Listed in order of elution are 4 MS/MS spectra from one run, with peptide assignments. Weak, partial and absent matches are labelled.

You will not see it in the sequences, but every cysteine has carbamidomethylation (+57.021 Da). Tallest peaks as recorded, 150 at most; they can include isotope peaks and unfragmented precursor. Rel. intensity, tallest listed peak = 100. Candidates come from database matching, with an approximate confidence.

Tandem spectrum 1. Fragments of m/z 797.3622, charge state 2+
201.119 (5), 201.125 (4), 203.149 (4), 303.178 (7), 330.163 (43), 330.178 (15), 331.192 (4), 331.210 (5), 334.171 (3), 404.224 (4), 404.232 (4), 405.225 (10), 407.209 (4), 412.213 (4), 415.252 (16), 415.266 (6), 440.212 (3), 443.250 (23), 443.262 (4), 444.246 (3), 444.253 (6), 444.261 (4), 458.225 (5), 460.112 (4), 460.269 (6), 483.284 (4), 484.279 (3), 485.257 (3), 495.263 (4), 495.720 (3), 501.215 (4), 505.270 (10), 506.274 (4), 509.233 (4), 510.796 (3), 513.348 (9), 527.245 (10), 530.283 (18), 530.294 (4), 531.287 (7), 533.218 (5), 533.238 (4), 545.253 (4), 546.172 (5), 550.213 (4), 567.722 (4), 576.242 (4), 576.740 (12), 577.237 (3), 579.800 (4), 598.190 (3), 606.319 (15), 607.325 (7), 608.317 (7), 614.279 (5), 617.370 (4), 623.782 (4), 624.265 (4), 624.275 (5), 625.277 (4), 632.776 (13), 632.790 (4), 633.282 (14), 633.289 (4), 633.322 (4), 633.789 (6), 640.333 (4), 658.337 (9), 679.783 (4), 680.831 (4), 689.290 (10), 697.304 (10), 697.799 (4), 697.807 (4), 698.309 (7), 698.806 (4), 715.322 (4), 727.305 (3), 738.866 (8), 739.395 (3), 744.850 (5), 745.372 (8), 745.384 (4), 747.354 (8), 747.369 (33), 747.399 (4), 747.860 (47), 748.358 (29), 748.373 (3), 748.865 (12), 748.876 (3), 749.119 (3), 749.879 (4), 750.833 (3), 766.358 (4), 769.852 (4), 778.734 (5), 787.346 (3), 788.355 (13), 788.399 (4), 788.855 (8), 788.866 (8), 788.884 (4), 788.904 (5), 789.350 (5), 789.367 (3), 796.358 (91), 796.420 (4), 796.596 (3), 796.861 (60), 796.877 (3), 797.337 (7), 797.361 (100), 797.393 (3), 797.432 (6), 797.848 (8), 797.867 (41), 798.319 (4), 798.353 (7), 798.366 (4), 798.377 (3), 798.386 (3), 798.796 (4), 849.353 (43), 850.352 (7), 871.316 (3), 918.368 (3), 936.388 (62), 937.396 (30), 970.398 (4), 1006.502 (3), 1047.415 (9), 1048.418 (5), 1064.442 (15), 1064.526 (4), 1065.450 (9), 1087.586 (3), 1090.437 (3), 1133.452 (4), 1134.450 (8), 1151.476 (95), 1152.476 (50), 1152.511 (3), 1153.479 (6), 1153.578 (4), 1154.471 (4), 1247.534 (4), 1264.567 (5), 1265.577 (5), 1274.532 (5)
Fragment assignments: 201.125 [b2+]; 303.178 [y2+]; 330.163 [b3+]; 404.224 [y3+]; 443.250 [b4+]; 444.253 [b4+ M+1]; 458.225 [internal EISQ]; 505.270 [y4+]; 506.274 [y4+ M+1]; 530.283 [b5+]; 531.287 [b5+ M+1]; 567.722 [y9-NH3++]; 576.242 [y9++]; 606.319 [y5+]; 607.325 [y5+ M+1]; 623.782 [y10-H2O++]; 624.265 [y10-NH3++]; 632.776 [y10++]; 633.282 [y10++ M+1]; 633.789 [y10++ M+2]; 640.333 [b6-H2O+]; 658.337 [b6+]; 697.304 [y11++]; 697.807 [y11++ M+1]; 744.850 [y12-H2O++]; 745.372 [b7+]; 788.355 [precursor-H2O++]; 788.855 [precursor-H2O++ M+1]; 797.361 [precursor++]; 849.353 [y6+]; 850.352 [y6+ M+1]; 918.368 [y7-H2O+]; 936.388 [y7+]; 937.396 [y7+ M+1]; 970.398 [b8-H2O+]; 1047.415 [y8-NH3+]; 1048.418 [y8-NH3+ M+1]; 1064.442 [y8+]; 1065.450 [y8+ M+1]; 1133.452 [y9-H2O+]; 1134.450 [y9-NH3+]; 1151.476 [y9+]; 1152.476 [y9+ M+1]; 1153.479 [y9+ M+2]; 1247.534 [y10-NH3+]; 1264.567 [y10+]; 1265.577 [y10+ M+1]; 1274.532 [b11-NH3+]
Candidates, best first:
1) SLEISQSY(+79.97)TTTQR [99%]

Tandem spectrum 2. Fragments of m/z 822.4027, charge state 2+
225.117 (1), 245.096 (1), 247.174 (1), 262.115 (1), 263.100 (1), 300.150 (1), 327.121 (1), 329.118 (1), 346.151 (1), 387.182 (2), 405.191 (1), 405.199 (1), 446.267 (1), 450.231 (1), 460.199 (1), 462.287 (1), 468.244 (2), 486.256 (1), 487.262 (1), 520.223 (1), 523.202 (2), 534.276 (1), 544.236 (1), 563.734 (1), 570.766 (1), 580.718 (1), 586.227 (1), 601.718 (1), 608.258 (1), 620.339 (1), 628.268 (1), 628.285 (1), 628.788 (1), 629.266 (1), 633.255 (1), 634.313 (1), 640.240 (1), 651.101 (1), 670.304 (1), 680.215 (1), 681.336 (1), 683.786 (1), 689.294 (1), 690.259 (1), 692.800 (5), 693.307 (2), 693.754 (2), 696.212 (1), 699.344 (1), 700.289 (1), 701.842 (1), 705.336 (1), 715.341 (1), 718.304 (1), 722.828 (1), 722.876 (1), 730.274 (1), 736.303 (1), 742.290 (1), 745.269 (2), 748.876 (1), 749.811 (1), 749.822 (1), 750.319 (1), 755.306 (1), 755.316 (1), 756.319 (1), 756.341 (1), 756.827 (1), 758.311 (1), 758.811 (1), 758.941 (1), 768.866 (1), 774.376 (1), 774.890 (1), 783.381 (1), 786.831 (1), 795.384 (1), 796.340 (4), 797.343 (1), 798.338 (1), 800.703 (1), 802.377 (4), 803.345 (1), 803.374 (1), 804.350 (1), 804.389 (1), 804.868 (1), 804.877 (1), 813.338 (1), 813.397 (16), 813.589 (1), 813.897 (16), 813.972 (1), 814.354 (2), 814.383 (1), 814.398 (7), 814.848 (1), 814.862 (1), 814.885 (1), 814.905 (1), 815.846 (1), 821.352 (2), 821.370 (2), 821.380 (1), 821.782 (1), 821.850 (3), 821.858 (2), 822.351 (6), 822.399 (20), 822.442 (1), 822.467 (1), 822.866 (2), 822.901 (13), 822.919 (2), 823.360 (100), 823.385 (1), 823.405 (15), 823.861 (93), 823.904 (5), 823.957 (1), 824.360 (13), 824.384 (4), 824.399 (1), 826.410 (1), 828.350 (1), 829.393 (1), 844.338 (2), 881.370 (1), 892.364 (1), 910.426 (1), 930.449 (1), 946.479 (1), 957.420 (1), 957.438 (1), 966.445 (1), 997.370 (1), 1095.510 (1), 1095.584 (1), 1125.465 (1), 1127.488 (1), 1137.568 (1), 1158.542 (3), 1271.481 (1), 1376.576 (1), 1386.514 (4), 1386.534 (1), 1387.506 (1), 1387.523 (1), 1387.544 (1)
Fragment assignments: 405.191 [b7-NH3++]; 462.287 [y4+]; 468.244 [b4-H2O+]; 486.256 [b4+]; 570.766 [y9-H2O++]; 586.227 [internal QLY(+79.97)T]; 628.285 [y10-H2O++]; 628.788 [y10-NH3++]; 683.786 [b11-H2O++]; 692.800 [b11++]; 693.307 [b11++ M+1]; 705.336 [y5+]; 748.876 [y12-H2O++]; 813.397 [precursor-H2O++]; 813.897 [precursor-H2O++ M+1]; 822.399 [precursor++]; 826.410 [b7+]; 946.479 [y7+]; 1158.542 [y9+]
Candidates, best first:
1) ELKDPDQLY(+79.97)TTLK [85%]
2) other [15%]

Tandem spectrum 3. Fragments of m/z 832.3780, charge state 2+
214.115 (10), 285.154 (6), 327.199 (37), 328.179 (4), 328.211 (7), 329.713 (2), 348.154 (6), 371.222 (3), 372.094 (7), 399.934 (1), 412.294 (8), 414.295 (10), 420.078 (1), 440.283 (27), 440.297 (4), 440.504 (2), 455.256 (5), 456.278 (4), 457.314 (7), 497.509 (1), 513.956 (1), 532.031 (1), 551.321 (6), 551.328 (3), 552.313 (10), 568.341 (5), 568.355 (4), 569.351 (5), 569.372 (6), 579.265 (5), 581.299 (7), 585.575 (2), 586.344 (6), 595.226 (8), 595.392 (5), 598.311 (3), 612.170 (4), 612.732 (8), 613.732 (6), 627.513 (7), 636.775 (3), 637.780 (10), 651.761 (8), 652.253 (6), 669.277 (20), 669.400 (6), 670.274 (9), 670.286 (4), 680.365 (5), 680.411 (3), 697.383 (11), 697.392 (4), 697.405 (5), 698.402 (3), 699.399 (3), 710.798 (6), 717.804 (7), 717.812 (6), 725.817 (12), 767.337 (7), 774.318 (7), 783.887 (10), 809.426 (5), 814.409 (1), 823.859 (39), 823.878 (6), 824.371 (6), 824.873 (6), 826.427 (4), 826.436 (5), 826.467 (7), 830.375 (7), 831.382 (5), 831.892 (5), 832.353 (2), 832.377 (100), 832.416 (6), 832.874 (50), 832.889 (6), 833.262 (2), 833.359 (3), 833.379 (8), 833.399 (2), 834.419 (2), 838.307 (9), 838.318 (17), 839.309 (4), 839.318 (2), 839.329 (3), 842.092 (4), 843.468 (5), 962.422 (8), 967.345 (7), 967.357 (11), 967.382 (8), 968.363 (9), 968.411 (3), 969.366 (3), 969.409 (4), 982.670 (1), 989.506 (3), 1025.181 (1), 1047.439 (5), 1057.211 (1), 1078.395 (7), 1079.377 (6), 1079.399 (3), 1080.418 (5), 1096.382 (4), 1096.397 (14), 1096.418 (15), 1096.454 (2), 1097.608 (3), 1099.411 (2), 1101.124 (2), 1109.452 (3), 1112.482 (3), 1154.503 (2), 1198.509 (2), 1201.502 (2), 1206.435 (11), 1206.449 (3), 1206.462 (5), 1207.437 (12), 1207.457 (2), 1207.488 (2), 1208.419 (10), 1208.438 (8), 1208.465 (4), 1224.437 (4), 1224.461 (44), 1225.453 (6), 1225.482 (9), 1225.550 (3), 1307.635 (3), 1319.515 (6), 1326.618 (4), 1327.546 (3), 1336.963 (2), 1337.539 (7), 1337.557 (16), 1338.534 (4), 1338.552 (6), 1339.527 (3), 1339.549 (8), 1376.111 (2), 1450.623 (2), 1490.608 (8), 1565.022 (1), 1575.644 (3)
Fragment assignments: 214.115 [b2+]; 327.199 [b3+]; 372.094 [internal Y(+79.97)Q]; 412.294 [a4+]; 440.283 [b4+]; 551.321 [b5-NH3+]; 568.341 [b5+]; 612.732 [y8++]; 669.277 [y9++]; 680.365 [b6-NH3+]; 697.392 [b6+]; 698.402 [b6+ M+1]; 725.817 [y10++]; 774.318 [y11-NH3++]; 823.859 [precursor-NH3++]; 826.427 [b7+]; 832.377 [precursor++]; 832.874 [precursor++ M+1]; 838.318 [y5+]; 839.318 [y5+ M+1]; 967.357 [y6+]; 968.363 [y6+ M+1]; 969.366 [y6+ M+2]; 1078.395 [y7-H2O+]; 1079.377 [y7-NH3+]; 1079.399 [y7-H2O+ M+1]; 1096.397 [y7+]; 1206.449 [y8-H2O+]; 1207.437 [y8-NH3+]; 1207.457 [y8-H2O+ M+1]; 1224.461 [y8+]; 1319.515 [y9-H2O+]; 1337.539 [y9+]; 1338.534 [y9+ M+1]; 1338.552 [y9+ M+1]; 1339.527 [y9+ M+2]; 1339.549 [y9+ M+2]; 1450.623 [y10+]
Candidates, best first:
1) VNIIQEEY(+79.97)QEYR [70%]
2) VNIIQEEYQEY(+79.97)R [30%]

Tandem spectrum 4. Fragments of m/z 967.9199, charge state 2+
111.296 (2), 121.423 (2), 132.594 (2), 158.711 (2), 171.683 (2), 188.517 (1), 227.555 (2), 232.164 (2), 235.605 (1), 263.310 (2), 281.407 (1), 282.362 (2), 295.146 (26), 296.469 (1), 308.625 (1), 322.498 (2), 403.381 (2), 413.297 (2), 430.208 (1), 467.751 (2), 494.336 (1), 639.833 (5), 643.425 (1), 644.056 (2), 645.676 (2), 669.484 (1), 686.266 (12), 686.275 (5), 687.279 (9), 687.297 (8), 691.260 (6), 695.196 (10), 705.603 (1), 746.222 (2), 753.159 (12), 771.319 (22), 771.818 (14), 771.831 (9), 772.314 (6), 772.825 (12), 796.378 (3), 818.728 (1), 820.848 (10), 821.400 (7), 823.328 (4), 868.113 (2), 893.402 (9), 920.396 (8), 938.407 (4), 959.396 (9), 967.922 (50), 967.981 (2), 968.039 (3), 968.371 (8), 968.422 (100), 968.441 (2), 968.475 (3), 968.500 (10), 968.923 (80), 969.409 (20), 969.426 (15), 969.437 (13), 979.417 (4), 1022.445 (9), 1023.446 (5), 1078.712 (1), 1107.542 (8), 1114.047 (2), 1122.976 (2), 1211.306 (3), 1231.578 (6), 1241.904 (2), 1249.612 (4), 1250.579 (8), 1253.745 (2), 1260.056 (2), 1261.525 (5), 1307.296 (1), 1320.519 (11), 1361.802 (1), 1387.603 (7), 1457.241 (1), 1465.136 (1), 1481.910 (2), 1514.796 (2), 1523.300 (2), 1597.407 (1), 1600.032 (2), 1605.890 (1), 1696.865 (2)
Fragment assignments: 295.146 [b2+]; 686.266 [y5+]; 771.319 [y13++]; 771.818 [y13++ M+1]; 772.314 [y13++ M+2]; 820.848 [y14++]; 893.402 [b8+]; 959.396 [precursor-NH3++]; 967.922 [precursor++]; 1022.445 [b9+]; 1023.446 [b9+ M+1]; 1231.578 [b11-H2O+]
Candidates, best first:
1) FFVGPEDTEINPGNY(+79.97)R [90%]

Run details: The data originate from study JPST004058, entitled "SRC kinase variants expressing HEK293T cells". The material is from Homo sapiens. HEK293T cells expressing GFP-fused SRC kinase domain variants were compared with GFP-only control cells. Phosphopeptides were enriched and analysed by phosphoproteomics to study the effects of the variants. The sample: strain: HEK293T; material: cell lysate; extract: TiO2 phosphopeptide enrichment. Enzyme: trypsin.